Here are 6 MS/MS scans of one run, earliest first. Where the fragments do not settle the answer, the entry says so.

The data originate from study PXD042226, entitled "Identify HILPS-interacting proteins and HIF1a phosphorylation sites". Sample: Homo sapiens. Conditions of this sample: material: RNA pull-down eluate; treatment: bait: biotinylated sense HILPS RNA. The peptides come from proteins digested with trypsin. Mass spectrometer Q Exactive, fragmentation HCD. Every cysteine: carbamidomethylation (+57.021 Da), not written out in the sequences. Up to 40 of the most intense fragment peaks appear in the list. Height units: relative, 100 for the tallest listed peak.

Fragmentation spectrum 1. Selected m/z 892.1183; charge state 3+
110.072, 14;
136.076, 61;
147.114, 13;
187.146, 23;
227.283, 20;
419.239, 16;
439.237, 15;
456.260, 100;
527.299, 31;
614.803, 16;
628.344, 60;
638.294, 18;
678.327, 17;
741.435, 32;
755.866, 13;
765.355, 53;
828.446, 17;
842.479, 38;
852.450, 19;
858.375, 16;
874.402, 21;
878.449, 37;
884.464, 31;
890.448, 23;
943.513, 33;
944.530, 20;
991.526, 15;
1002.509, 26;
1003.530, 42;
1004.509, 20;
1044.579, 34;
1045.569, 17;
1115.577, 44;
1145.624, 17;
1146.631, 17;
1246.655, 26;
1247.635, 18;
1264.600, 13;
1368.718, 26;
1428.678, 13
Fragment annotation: 456.26 y4; 527.30 y5 +A; 628.34 y6 +T; 741.44 y7 +I; 842.48 y8 +T; 943.51 y9 +T; 1044.58 y10 +T; 1145.62 y11 +T; 1246.66 y12 +T; 419.24 b4; 890.45 b8; 1003.53 b9 +I; 1264.60 b12 +SSS; 439.24 y4-17; 755.87 b14-18^2; 110.07 imm H; 136.08 imm Y; 1146.63 y11 iso1
Best match: PAHLLQDDISSSYTTTTTITAPPSR as its M+1 isotope
Reliability: 0.50
Lower-ranked matches: PAHLLQ[Deamidated]DDISSSYTTTTTITAPPSR (confidence 0.20)
Deamidation and a 13C precursor both add about 1 Da.

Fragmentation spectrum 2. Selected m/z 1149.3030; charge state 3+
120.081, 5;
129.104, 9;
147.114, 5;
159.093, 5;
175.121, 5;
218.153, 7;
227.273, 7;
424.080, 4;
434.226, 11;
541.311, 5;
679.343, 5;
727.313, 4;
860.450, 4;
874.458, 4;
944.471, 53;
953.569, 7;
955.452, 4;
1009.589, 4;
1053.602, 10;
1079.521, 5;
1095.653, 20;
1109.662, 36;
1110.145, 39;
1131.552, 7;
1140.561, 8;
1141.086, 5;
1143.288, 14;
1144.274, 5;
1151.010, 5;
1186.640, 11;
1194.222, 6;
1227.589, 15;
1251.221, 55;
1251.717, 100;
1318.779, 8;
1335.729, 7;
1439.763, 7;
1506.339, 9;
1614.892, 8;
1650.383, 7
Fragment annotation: 147.11 y1 +K; 218.15 y2 +A; 434.23 y4 +SE; 944.47 y9; 1227.59 y12 +PAD; 1318.78 b14; 1009.59 b20^2; 1109.66 b22^2 +SI; 1251.22 b25^2 +PAD; 1506.34 b30^2; 129.10 y1-18; 1143.29 p-17^3; 1251.72 b25^2 iso1
Best match: ARLGGIPVGVVAVETRTVELSIPADPANLDSEAK as its M+1 isotope
Reliability: 0.60

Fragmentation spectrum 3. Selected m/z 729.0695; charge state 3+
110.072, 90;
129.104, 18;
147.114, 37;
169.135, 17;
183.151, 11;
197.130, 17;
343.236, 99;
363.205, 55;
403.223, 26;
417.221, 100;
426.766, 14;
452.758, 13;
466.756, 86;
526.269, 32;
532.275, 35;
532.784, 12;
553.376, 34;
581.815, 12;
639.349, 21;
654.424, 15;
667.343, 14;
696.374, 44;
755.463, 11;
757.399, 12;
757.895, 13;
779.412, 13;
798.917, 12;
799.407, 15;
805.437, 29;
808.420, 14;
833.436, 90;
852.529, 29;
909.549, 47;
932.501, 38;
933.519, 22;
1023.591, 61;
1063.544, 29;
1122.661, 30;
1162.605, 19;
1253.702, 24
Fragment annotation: no ion series assigned
Best match: no confident match

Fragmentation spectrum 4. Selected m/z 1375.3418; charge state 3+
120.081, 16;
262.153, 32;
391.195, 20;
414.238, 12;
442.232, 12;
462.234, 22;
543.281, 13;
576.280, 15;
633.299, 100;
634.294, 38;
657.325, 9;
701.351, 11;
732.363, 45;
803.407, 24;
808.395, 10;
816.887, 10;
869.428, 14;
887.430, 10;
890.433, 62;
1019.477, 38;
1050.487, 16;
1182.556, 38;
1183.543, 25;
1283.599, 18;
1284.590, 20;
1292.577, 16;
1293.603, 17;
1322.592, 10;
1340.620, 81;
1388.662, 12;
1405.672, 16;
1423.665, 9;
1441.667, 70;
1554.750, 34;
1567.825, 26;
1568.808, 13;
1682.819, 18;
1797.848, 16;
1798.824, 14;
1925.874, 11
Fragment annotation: 543.28 y10^2; 391.20 b3 +QVY; 1405.67 b26^2; 1182.56 y11-18; 1183.54 y11-17; 1441.67 y27-18^2; 657.33 b6-18; 1554.75 b29-17^2; 120.08 imm F
Best match: QVYGLNFGSKEDANVFASAMMHALEVLN[Deamidated]SQETGPTLPR as its M+1 isotope
Reliability: 0.10
Lower-ranked matches: LLWERVEKLVPRPGSGSSSGSSNSGSQPGSHPGSQSGSGER as its M+2 isotope (confidence 0.05); QVYGLNFGSKEDANVFASAMMHALEVLNSQ[Deamidated]ETGPTLPR as its M+1 isotope (confidence 0.05); QVYGLNFGSKEDANVFASAMMHALEVLNSQETGPTLPR as its M+2 isotope (confidence 0.05)

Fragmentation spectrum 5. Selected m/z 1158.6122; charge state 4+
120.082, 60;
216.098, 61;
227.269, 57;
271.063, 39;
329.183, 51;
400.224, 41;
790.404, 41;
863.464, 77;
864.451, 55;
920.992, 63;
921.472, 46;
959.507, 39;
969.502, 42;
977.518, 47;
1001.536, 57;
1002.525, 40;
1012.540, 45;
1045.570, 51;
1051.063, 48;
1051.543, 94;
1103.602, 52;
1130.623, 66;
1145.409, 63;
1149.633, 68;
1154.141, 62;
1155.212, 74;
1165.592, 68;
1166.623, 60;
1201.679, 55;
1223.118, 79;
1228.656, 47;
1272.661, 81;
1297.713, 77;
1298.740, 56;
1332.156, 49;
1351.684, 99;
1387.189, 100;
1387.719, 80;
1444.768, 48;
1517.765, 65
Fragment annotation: 863.46 y14^2; 977.52 y16^2 +ID; 1051.06 y17^2 +F; 1165.59 y19^2 +TQ; 1223.12 y20^2 +D; 1272.66 y21^2 +V; 1351.68 y23^2 +GT; 1387.19 y24^2 +A; 216.10 b2 +TN; 329.18 b3 +I; 400.22 b4 +A; 1001.54 b9; 1228.66 b11 +LN; 120.08 imm F
Best match: TNIAFLQNVLNNQQFLAGTVDTQFIDE[Methyl]NPELFQLRPAQNR
Reliability: 0.15
Lower-ranked matches: TNIAFLQNVLNNQQFLAGTVDTQFIDENPE[Methyl]LFQLRPAQNR (confidence 0.15); TNIAFLQNVLNNQQFLAGTVDTQFIDENPELFQLR[Methyl]PAQNR (confidence 0.05)
These differ only in where the modification sits.

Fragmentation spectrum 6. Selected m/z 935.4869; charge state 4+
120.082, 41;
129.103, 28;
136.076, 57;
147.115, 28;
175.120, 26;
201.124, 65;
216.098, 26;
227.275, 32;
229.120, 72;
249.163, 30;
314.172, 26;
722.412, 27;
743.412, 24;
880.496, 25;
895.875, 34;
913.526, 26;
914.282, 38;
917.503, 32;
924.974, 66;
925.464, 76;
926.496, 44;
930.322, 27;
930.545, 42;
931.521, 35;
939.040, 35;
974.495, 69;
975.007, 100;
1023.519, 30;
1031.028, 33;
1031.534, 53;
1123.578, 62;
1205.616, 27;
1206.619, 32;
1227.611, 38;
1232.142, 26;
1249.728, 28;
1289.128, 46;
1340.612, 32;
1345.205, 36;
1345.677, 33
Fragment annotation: 147.12 y1 +K; 1205.62 y12; 924.97 y17^2; 974.50 y18^2 +V; 1031.03 y19^2 +L; 1123.58 y21^2 +GQ; 1345.21 y25^2; 229.12 b2 +DI; 129.10 y1-18; 1345.68 b12-18; 201.12 a2; 120.08 imm F; 136.08 imm Y; 1031.53 y19^2 iso1; 1206.62 y12 iso1
Best match: DILTYTELVLDSQGQLVEMNRLPGGNEVGMVAFK as its M+2 isotope
Reliability: 0.50
Lower-ranked matches: DILTYTELVLDSQ[Deamidated]GQLVEMNRLPGGNEVGMVAFK as its M+1 isotope (confidence 0.05)
Deamidation and a 13C precursor both add about 1 Da.